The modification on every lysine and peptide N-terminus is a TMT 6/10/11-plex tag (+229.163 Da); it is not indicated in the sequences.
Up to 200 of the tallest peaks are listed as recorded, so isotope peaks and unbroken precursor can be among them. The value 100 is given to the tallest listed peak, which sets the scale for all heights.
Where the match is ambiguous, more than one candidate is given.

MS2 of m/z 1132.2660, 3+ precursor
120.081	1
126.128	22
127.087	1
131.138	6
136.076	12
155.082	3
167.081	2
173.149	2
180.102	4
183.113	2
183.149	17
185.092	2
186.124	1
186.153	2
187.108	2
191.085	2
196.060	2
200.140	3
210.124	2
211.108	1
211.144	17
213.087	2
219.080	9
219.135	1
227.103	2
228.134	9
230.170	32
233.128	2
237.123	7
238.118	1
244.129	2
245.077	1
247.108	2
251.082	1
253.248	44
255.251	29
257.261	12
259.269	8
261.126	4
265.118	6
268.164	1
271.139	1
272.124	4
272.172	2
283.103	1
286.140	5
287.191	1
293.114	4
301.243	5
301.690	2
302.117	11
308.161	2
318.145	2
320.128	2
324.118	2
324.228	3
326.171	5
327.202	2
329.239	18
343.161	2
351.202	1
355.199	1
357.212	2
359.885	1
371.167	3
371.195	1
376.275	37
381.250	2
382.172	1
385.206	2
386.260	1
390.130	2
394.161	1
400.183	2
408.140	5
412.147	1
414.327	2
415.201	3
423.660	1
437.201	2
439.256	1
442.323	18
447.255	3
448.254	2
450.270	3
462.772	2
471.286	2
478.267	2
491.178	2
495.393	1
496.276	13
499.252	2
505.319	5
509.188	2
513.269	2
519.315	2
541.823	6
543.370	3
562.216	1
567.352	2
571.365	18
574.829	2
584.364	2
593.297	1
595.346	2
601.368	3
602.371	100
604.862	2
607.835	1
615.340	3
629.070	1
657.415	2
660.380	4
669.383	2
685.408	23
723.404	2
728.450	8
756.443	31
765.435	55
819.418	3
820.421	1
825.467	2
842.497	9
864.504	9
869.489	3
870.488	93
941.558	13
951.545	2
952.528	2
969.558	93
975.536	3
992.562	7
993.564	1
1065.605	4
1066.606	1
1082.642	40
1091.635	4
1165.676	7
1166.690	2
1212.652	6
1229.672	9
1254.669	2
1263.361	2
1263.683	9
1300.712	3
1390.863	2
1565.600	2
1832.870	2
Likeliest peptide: VIENANVIM(+15.99)ATYEDPLLGDVQVYPEK
ID confidence: 99%
Mods: oxidation on M9
Molecular formula: C147[13C]8H246N32[15N]2O48S
Calculated monoisotopic mass: 3393.7784 Da
Mass error: -0.6 ppm
Backbone bonds with an ion: 18 of 25
Stretches of unproven order: T11-L17, G18-D19
Peak labels: reporter ion = 126.128; reporter ion = 131.138; immonium Y = 136.076; internal-PL-CO = 183.149; internal-DP-CO = 185.092; internal-M(+15.99)A-CO = 191.085; internal-VQ-CO = 200.140; internal-PL = 211.144; internal-DP = 213.087; internal-M(+15.99)A = 219.080; internal-PE = 227.103; internal-VQ = 228.134; intact tag = 230.170; internal-TY-CO = 237.123; internal-ED = 245.077; internal-TY-H2O = 247.108; internal-IM(+15.99) = 261.126; internal-TY = 265.118; internal-GDV = 272.124; internal-LGD = 286.140; internal-YE = 293.114; a(1)+ = 301.243; y(3)++ = 301.690; internal-M(+15.99)AT-H2O = 302.117; internal-M(+15.99)AT = 320.128; internal-PLL = 324.228; internal-DPL = 326.171; internal-NVI = 327.202; b(1)+ = 329.239; internal-DVQ = 343.161; y(1)+ = 376.275; internal-PLLG = 381.250; internal-LGDV = 385.206; internal-YED-H2O = 390.130; internal-TYE = 394.161; internal-GDVQ = 400.183; internal-YED = 408.140; a(2)+ = 414.327; internal-DPLL = 439.256; b(2)+ = 442.323; internal-PLLGD = 496.276; y(2)+ = 505.319; internal-TYED = 509.188; a(3)+ = 543.370; b(3)+ = 571.365; y(3)-H2O+ = 584.364; internal-PLLGDV = 595.346; y(3)+ = 602.371; a(4)+ = 657.415; b(4)+ = 685.408; a(5)+ = 728.450; b(5)+ = 756.443; y(4)+ = 765.435; a(6)+ = 842.497; y(5)+ = 864.504; b(6)+ = 870.488; a(7)+ = 941.558; b(7)-H2O+ = 951.545; b(7)-NH3+ = 952.528; b(7)+ = 969.558; y(6)-NH3+ = 975.536; y(6)+ = 992.562; y(6)+ 13C = 993.564; b(8)-NH3+ = 1065.605; b(8)-NH3+ 13C = 1066.606; b(8)+ = 1082.642; y(7)+ = 1091.635; b(9)-CH4SO+ = 1165.676; b(9)-CH4SO+ 13C = 1166.690; b(9)-NH3+ = 1212.652; b(9)+ = 1229.672; y(9)+ = 1263.683; b(10)+ = 1300.712

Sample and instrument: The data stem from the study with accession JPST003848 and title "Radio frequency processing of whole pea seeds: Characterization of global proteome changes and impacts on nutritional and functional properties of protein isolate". The origin of the sample is Lathyrus oleraceus subsp. oleraceus. The sample: material: seed protein isolate. The sample was digested using trypsin. Which instrument? Q Exactive.